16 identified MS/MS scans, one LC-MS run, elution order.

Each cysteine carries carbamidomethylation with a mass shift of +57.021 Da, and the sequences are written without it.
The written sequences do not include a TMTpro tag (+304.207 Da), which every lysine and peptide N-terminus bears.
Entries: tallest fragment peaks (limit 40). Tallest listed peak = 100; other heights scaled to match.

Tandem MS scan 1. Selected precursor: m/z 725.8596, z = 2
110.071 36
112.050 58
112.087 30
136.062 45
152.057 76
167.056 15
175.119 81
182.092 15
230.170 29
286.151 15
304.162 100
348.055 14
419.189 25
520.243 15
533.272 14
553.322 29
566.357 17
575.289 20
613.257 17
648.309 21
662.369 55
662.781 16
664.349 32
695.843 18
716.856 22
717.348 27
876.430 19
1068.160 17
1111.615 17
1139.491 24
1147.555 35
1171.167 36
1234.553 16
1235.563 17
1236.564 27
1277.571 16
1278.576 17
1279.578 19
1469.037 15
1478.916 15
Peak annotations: 175.119 (y(1) +R), 304.162 (y(2) +E), 419.189 (y(3) +D), 575.289 (y(4) +R), 664.349 (b(3) +TEE), 876.430 (b(5) +PD), 1147.555 (b(7) +RD), 286.151 (y(2)-H2O), 716.856 (precursor-H2O++), 717.348 (precursor-NH3++), 613.257 (int. PDRDE), 112.087 (imm. R-NH3)
Leading candidate: TEEPDRDER
Est. probability: 0.98
PTMs: only the fixed ones | Matched intensity: 37% | Order not fixed by the main ion series: T1-E3, P4-D5

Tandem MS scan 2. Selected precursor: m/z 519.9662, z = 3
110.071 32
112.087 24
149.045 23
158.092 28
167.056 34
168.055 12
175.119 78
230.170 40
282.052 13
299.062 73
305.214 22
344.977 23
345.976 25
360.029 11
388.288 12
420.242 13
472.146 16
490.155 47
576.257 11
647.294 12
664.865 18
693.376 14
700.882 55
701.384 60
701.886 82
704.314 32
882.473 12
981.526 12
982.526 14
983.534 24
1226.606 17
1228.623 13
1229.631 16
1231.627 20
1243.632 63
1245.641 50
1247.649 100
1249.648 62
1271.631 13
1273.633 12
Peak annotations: 175.119 (y(1) +R), 420.242 (b(1) +D), 158.092 (y(1)-NH3), 112.087 (imm. R-NH3), 305.214 (whole tag)
Leading candidate: DKTTNQSR
Est. probability: 0.90
PTMs: only the fixed ones | Matched intensity: 13% | Order not fixed by the main ion series: K2-S7

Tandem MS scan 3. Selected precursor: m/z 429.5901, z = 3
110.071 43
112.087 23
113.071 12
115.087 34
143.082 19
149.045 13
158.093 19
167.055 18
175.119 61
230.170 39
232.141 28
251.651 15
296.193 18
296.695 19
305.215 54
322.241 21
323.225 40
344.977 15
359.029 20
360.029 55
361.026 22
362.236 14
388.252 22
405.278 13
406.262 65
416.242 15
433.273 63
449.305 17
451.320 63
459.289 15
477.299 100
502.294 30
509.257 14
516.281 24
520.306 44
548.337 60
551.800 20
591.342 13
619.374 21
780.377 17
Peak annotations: 451.320 (y(1) +K), 433.273 (b(1) +Q), 520.306 (b(2) +S), 591.342 (b(3) +A), 296.193 (y(3)-H2O++), 502.294 (b(2)-H2O), 405.278 (a(1)), 305.215 (whole tag)
Leading candidate: QSASGTK
Est. probability: 0.90
PTMs: only the fixed ones | Matched intensity: 24% | Order not fixed by the main ion series: S4-T6

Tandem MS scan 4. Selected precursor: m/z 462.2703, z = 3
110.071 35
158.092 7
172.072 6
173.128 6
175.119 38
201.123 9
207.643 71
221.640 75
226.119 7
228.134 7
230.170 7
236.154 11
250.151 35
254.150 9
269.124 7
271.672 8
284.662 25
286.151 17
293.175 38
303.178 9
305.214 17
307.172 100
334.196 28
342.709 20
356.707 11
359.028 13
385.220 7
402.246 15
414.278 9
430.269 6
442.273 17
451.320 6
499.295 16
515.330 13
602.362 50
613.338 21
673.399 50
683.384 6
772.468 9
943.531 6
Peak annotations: 175.119 (y(1) +R), 303.178 (y(2) +Q), 402.246 (y(3) +V), 515.330 (y(4) +L), 602.362 (y(5) +S), 673.399 (y(6) +A), 772.468 (y(7) +V), 943.531 (y(9) +GN), 442.273 (b(1) +H), 221.640 (b(1)++), 499.295 (b(2) +G), 250.151 (b(2)++), 613.338 (b(3) +N), 307.172 (b(3)++), 356.707 (b(4)++ +V), 158.092 (y(1)-NH3), 286.151 (y(2)-NH3), 385.220 (y(3)-NH3), 293.175 (y(5)-NH3++), 414.278 (a(1)), 172.072 (int. GN), 173.128 (int. SL-CO), 201.123 (int. SL), 228.134 (int. VQ), 110.071 (imm. H), 305.214 (whole tag)
Leading candidate: HGNVASLVQR
Est. probability: 0.99
PTMs: only the fixed ones | Matched intensity: 74% | Order not fixed by the main ion series: none

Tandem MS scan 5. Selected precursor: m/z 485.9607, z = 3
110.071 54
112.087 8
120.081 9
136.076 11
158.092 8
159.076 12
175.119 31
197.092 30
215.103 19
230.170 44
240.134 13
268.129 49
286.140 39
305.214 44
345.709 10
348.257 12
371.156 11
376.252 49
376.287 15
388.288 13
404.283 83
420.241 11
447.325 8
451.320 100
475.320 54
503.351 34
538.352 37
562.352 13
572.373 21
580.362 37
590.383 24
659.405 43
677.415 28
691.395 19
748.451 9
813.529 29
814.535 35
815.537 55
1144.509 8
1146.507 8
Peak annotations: 451.320 (y(1) +K), 580.362 (y(2) +E), 404.283 (b(1) +V), 503.351 (b(2) +V), 590.383 (b(3) +S), 677.415 (b(4) +S), 748.451 (b(5) +A), 562.352 (y(2)-H2O), 691.395 (y(3)-NH3), 345.709 (y(3)-H2O++), 572.373 (b(3)-H2O), 659.405 (b(4)-H2O), 376.287 (a(1)), 305.214 (whole tag)
Leading candidate: VVSSAQEK
Est. probability: 0.99
PTMs: only the fixed ones | Matched intensity: 42% | Order not fixed by the main ion series: none

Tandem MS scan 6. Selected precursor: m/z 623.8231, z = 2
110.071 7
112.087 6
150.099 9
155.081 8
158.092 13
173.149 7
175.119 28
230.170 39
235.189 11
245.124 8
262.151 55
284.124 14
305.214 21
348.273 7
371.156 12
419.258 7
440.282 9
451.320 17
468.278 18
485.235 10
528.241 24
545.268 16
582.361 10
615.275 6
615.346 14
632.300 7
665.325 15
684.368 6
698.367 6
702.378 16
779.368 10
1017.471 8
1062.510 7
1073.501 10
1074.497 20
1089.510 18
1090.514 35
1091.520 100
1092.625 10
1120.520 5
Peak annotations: 175.119 (y(1) +R), 262.151 (y(2) +S), 545.268 (y(5) +PGE), 632.300 (y(6) +S), 779.368 (y(7) +F), 468.278 (b(1) +Y), 615.346 (b(2) +F), 702.378 (b(3) +S), 158.092 (y(1)-NH3), 245.124 (y(2)-NH3), 528.241 (y(5)-NH3), 615.275 (y(6)-NH3), 684.368 (b(3)-H2O), 440.282 (a(1)), 284.124 (int. PGE), 371.156 (int. SPGE), 112.087 (imm. R-NH3), 305.214 (whole tag)
Leading candidate: YFSPGESR
Est. probability: 0.99
PTMs: only the fixed ones | Matched intensity: 44% | Order not fixed by the main ion series: P4-E6

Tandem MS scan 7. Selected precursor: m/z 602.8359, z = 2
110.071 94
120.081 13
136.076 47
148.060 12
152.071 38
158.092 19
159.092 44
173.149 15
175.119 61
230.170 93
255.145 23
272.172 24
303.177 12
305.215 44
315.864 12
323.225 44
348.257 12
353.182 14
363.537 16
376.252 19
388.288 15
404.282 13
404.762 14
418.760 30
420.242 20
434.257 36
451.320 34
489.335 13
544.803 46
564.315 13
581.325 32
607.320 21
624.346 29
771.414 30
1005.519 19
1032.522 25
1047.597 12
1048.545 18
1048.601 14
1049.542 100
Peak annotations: 175.119 (y(1) +R), 272.172 (y(2) +P), 624.346 (y(6)), 771.414 (y(7) +F), 434.257 (b(1) +E), 581.325 (b(2) +F), 158.092 (y(1)-NH3), 255.145 (y(2)-NH3), 607.320 (y(6)-NH3), 353.182 (int. PPGT), 120.081 (imm. F), 305.215 (whole tag)
Leading candidate: EFPPGTPR
Est. probability: 0.95
PTMs: only the fixed ones | Matched intensity: 29% | Order not fixed by the main ion series: P3-T6

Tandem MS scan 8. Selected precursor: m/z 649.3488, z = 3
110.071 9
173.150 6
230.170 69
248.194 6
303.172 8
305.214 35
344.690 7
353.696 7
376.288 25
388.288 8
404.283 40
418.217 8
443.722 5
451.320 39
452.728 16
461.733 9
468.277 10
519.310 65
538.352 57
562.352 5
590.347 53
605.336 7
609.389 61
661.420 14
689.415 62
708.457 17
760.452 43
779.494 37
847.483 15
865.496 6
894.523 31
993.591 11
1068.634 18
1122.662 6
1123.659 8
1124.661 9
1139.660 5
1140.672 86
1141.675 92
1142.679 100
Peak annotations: 451.320 (y(1) +K), 538.352 (y(2) +S), 468.277 (b(1) +Y), 605.336 (b(2) +H), 303.172 (b(2)++), 353.696 (b(3)++ +T), 418.217 (b(4)++ +E), 461.733 (b(5)++ +S), 344.690 (b(3)-H2O++), 452.728 (b(5)-H2O++), 110.071 (imm. H), 305.214 (whole tag)
Leading candidate: YHTESLQNMSK
Est. probability: 0.99
PTMs: only the fixed ones | Matched intensity: 19% | Order not fixed by the main ion series: L6-M9
Probable second peptide in the scan: VDAVASK [z=2] - 519.310 (b(2)), 590.347 (b(3)), 609.389 (y(3)), 689.415 (b(4)), 708.457 (y(4)), 760.452 (b(5)), 779.494 (y(5)), 847.483 (b(6)), 894.523 (y(6))

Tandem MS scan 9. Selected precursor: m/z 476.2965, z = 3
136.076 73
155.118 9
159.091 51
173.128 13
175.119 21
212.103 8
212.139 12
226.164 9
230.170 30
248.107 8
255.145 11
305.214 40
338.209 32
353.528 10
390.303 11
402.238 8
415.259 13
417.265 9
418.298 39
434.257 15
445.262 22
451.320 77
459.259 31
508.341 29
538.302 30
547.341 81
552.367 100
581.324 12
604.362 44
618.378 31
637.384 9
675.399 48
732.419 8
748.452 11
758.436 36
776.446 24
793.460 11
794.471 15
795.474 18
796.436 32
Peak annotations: 451.320 (y(1) +K), 226.164 (y(1)++), 552.367 (y(2) +T), 418.298 (b(1) +L), 547.341 (b(2) +E), 618.378 (b(3) +A), 675.399 (b(4) +G), 776.446 (b(5) +T), 758.436 (b(5)-H2O), 390.303 (a(1)), 748.452 (a(5)), 305.214 (whole tag)
Leading candidate: LEAGTVTK
Est. probability: 0.99
PTMs: only the fixed ones | Matched intensity: 46% | Order not fixed by the main ion series: none

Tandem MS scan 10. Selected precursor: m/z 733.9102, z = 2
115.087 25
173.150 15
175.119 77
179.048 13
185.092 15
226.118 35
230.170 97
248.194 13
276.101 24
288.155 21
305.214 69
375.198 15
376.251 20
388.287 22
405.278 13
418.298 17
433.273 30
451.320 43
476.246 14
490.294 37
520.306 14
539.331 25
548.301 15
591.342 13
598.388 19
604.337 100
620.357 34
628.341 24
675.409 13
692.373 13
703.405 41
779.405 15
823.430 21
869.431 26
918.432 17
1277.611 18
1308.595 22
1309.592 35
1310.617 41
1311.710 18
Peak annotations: 451.320 (y(1) +K), 598.388 (y(2) +F), 433.273 (b(1) +Q), 520.306 (b(2) +S), 591.342 (b(3) +A), 869.431 (b(5) +YD), 405.278 (a(1)), 305.214 (whole tag)
Leading candidate: QSAYDFK
Est. probability: 0.90
PTMs: only the fixed ones | Matched intensity: 20% | Order not fixed by the main ion series: Y4-D5

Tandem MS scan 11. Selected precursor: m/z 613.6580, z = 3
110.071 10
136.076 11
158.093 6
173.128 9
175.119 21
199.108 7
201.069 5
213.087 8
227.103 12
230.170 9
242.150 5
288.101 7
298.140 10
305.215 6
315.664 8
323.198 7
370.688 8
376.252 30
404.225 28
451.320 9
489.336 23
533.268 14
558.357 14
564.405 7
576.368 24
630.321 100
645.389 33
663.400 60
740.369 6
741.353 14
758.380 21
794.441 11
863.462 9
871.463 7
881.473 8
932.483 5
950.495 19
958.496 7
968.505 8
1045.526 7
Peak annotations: 175.119 (y(1) +R), 404.225 (y(4) +ASA), 533.268 (y(5) +E), 630.321 (y(6) +P), 315.664 (y(6)++), 758.380 (y(7) +Q), 871.463 (y(8) +L), 958.496 (y(9) +S), 1045.526 (y(10) +S), 376.252 (b(1) +A), 489.336 (b(2) +L), 576.368 (b(3) +S), 663.400 (b(4) +S), 794.441 (b(5) +M), 881.473 (b(6) +S), 968.505 (b(7) +S), 158.093 (y(1)-NH3), 740.369 (y(7)-H2O), 741.353 (y(7)-NH3), 370.688 (y(7)-H2O++), 558.357 (b(3)-H2O), 645.389 (b(4)-H2O), 863.462 (b(6)-H2O), 950.495 (b(7)-H2O), 199.108 (int. PE-CO), 227.103 (int. PE), 242.150 (int. LQ), 298.140 (int. PEA), 305.215 (whole tag)
Leading candidate: ALSSMSSLQPEASAR
Est. probability: 0.99
PTMs: only the fixed ones | Matched intensity: 86% | Order not fixed by the main ion series: A12-A14

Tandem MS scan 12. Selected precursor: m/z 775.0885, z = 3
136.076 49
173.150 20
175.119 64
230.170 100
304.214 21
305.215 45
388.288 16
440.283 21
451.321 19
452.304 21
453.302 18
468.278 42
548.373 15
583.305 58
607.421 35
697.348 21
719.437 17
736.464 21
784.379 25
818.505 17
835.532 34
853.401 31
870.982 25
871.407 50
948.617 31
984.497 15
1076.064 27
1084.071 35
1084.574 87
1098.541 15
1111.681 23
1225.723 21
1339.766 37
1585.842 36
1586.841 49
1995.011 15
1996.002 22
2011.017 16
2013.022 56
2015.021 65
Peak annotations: 175.119 (y(1) +R), 607.421 (y(2) +K), 304.214 (y(2)++), 736.464 (y(3) +E), 835.532 (y(4) +V), 948.617 (y(5) +I), 1111.681 (y(6) +Y), 1225.723 (y(7) +N), 1339.766 (y(8) +N), 870.982 (y(13)++), 468.278 (b(1) +Y), 583.305 (b(2) +D), 697.348 (b(4) +GG), 784.379 (b(5) +S), 871.407 (b(6) +S), 984.497 (b(7) +I), 1098.541 (b(8) +N), 719.437 (y(3)-NH3), 818.505 (y(4)-NH3), 853.401 (b(6)-H2O), 440.283 (a(1)), 136.076 (imm. Y), 305.215 (whole tag)
Leading candidate: YDGGSSINNYIVEKR
Est. probability: 0.99
PTMs: only the fixed ones | Matched intensity: 54% | Order not fixed by the main ion series: none

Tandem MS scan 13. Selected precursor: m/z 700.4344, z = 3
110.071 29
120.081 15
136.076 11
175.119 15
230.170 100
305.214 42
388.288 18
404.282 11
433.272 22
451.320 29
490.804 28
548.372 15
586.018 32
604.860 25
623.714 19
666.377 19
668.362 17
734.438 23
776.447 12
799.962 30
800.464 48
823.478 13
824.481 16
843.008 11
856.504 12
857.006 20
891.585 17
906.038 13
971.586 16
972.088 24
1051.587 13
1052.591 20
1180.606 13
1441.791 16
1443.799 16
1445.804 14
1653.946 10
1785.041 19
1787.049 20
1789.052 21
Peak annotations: 891.585 (y(5)), 433.272 (b(1) +Q), 490.804 (b(3)++ +KD), 604.860 (b(5)++ +ID), 305.214 (whole tag)
Leading candidate: QKDIDKDLVI
Est. probability: 0.90
PTMs: only the fixed ones | Matched intensity: 15% | Order not fixed by the main ion series: K2-D3, I4-D5, K6-I10

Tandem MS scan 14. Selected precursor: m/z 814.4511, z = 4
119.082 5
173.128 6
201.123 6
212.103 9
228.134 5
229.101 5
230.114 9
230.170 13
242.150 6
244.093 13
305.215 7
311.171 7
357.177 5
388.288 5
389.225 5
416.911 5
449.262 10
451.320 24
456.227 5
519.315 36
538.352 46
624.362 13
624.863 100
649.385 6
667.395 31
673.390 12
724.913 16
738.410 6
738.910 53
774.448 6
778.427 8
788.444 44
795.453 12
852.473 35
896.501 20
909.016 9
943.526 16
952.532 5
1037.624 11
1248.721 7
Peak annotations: 451.320 (y(1) +K), 538.352 (y(2) +S), 667.395 (y(3) +E), 795.453 (y(4) +Q), 896.501 (y(5) +T), 1037.624 (b(4)), 519.315 (b(4)++), 1248.721 (b(6) +PN), 624.863 (b(6)++), 673.390 (b(7)++ +P), 738.910 (b(8)++ +M), 788.444 (b(9)++ +V), 852.473 (b(10)++ +Q), 909.016 (b(11)++ +L), 952.532 (b(12)++ +S), 649.385 (y(3)-H2O), 778.427 (y(4)-NH3), 389.225 (y(4)-H2O++), 943.526 (b(12)-H2O++), 173.128 (int. LS-CO), 201.123 (int. LS), 212.103 (int. PN), 228.134 (int. VQ), 229.101 (int. PM), 230.114 (int. TQ), 242.150 (int. QL), 244.093 (int. QD), 357.177 (int. IQD), 456.227 (int. PMVQ), 305.215 (whole tag)
Leading candidate: GNKEPNPMVQLSIQDVTQESK
Est. probability: 0.99
PTMs: only the fixed ones | Matched intensity: 87% | Order not fixed by the main ion series: G1-E4, P5-N6, I13-V16

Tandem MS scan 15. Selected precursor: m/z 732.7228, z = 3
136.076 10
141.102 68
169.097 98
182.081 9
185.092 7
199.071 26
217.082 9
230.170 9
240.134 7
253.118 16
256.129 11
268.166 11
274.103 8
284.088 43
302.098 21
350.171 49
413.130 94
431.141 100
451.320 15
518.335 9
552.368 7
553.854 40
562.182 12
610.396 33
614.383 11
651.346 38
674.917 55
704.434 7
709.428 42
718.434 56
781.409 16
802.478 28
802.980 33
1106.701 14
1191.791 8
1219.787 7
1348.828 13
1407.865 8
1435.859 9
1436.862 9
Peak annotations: 451.320 (y(1) +K), 614.383 (y(2) +Y), 651.346 (b(3) +TMN), 136.076 (imm. Y)
Leading candidate: TMNPYSNDILEYK
Est. probability: 0.90
PTMs: only the fixed ones | Matched intensity: 7% | Order not fixed by the main ion series: T1-N3, P4-E11

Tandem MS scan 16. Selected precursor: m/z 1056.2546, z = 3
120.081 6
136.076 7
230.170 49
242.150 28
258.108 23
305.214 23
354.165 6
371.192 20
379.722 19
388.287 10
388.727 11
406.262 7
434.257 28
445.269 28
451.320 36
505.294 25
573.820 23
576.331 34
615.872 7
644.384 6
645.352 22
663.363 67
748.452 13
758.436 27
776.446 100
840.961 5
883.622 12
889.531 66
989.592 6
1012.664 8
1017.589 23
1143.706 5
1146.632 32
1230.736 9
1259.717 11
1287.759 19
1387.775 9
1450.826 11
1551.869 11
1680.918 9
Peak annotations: 451.320 (y(1) +K), 883.622 (y(2) +K), 1012.664 (y(3) +E), 1143.706 (y(4) +M), 1230.736 (y(5) +S), 615.872 (y(5)++), 1287.759 (y(6) +G), 644.384 (y(6)++), 1450.826 (y(7) +Y), 1551.869 (y(8) +T), 1680.918 (y(9) +E), 840.961 (y(9)++), 434.257 (b(1) +E), 505.294 (b(2) +A), 576.331 (b(3) +A), 663.363 (b(4) +S), 776.446 (b(5) +I), 889.531 (b(6) +L), 1017.589 (b(7) +Q), 1146.632 (b(8) +E), 1259.717 (b(9) +L), 1387.775 (b(10) +Q), 645.352 (b(4)-H2O), 758.436 (b(5)-H2O), 406.262 (a(1)), 748.452 (a(5)), 989.592 (a(7)), 242.150 (int. LQ), 258.108 (int. QE), 371.192 (int. LQE), 136.076 (imm. Y), 305.214 (whole tag)
Leading candidate: EAASILQELQVETYGSMEKK
Est. probability: 0.99
PTMs: only the fixed ones | Matched intensity: 82% | Order not fixed by the main ion series: none

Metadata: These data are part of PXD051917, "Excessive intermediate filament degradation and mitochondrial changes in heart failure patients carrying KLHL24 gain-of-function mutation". The sample was prepared from Homo sapiens. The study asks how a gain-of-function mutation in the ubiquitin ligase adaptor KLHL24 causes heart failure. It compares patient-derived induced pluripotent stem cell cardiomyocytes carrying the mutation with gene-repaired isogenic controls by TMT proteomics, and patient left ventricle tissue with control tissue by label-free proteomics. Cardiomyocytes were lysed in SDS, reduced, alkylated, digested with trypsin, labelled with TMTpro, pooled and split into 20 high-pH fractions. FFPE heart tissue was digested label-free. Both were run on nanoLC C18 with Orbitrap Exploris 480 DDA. The proteins were cleaved with trypsin. Instrument: Orbitrap Exploris 480; fragmentation: HCD.